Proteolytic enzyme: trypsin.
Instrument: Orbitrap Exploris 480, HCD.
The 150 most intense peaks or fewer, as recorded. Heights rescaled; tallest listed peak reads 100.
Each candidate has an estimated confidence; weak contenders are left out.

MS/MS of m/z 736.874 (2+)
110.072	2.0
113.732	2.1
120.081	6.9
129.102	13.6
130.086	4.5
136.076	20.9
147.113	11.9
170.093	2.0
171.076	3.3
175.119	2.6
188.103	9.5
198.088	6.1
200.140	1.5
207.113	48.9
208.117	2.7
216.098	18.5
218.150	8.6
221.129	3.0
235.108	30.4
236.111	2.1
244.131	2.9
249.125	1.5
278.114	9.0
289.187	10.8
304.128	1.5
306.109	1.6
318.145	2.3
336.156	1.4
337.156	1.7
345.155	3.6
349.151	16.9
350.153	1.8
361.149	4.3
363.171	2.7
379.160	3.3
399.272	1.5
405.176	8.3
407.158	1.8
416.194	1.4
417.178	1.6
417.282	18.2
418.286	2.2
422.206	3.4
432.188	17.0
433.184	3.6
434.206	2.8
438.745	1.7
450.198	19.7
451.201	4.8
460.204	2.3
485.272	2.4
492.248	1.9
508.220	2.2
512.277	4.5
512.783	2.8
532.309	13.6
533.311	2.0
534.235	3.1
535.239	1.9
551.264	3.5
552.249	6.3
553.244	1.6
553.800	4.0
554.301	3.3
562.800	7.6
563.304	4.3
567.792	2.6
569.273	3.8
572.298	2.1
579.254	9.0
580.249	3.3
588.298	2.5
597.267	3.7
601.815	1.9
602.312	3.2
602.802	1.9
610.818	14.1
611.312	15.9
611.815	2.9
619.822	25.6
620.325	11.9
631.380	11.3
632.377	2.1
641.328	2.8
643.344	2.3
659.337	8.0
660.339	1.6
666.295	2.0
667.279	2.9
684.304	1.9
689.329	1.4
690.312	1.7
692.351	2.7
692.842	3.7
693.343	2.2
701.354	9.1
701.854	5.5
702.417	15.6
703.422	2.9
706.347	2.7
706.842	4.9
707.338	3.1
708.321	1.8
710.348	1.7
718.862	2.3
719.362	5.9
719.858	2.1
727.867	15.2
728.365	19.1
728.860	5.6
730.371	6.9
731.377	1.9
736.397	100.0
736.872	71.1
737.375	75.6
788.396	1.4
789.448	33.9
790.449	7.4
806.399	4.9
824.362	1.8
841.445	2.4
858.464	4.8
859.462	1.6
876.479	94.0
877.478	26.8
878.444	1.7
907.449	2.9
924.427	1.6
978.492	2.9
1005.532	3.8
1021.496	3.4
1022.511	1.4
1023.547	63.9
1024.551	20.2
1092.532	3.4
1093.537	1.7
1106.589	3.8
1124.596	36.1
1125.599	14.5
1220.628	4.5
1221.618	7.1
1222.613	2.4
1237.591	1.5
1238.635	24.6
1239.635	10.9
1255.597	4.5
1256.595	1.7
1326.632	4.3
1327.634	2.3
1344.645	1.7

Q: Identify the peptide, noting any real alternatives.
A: AYNTFSSAVDKAAK, very strong

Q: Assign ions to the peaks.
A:
- y9, 876.479
- parent++ M+1, 737.375
- parent++, 736.872
- y10, 1023.547
- a2, 207.113
- y11, 1124.596
- y8, 789.448
- b2, 235.108
- y9 M+1, 877.478
- y12++, 619.822
- y12, 1238.635
- Y immonium, 136.076
- y10 M+1, 1024.551
- b4, 450.198
- parent-NH3++, 728.365
- int(NT), 216.098
- y4, 417.282
- b4-H2O, 432.188
- b3, 349.151
- y12-NH3++, 611.312
- y7, 702.417
- parent-H2O++, 727.867
- y11 M+1, 1125.599
- y12-H2O++, 610.818
- y1-H2O, 129.102
- y5, 532.309
- y12++ M+1, 620.325
- y1, 147.113
- y6, 631.380
- y12 M+1, 1239.635
- y3, 289.187
- int(NT-CO), 188.103
- y13++, 701.354
- int(YN), 278.114
- b5-H2O, 579.254
- y2, 218.150
- y11++, 562.800
- y8 M+1, 790.449
- y12-NH3, 1221.618
- F immonium, 120.081
- int(NT-H2O), 198.088
- parent-NH3++ M+1, 728.860
- y13++ M+1, 701.854
- y9-H2O, 858.464
- b4 M+1, 451.201
- y1-NH3, 130.086
- y10++, 512.277
- y12-H2O, 1220.628
- b12, 1255.597
- int(YNT-H2O), 361.149
- b13, 1326.632
- y11++ M+1, 563.304
- y11-H2O++, 553.800
- y10-H2O, 1005.532
- y11-H2O, 1106.589
- a5, 569.273
- y13-NH3++, 692.842
- b5, 597.267
- a4, 422.206
- int(YNT), 379.160
- y11-H2O++ M+1, 554.301
- int(TF-CO), 221.129
- y12-NH3++ M+1, 611.815
- int(DK), 244.131
- y7 M+1, 703.422
- b6-NH3, 667.279
- y10++ M+1, 512.783
- a2 M+1, 208.117
- y13-H2O++, 692.351
- y12-NH3 M+1, 1222.613
- b13 M+1, 1327.634
- int(TFS-H2O), 318.145
- y13-NH3++ M+1, 693.343
- y4 M+1, 418.286
- b2 M+1, 236.111
- y5 M+1, 533.311
- b6, 684.304
- b8-H2O, 824.362
- b3 M+1, 350.153
- b12 M+1, 1256.595
- y9++, 438.745
- y9-H2O M+1, 859.462
- b12-H2O, 1237.591
- y2-H2O, 200.140
- int(TF), 249.125
- y4-H2O, 399.272
- int(TFS), 336.156

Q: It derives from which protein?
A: Small ribosomal subunit protein bS20 (rpsT, B2UM23), residues 50 to 63.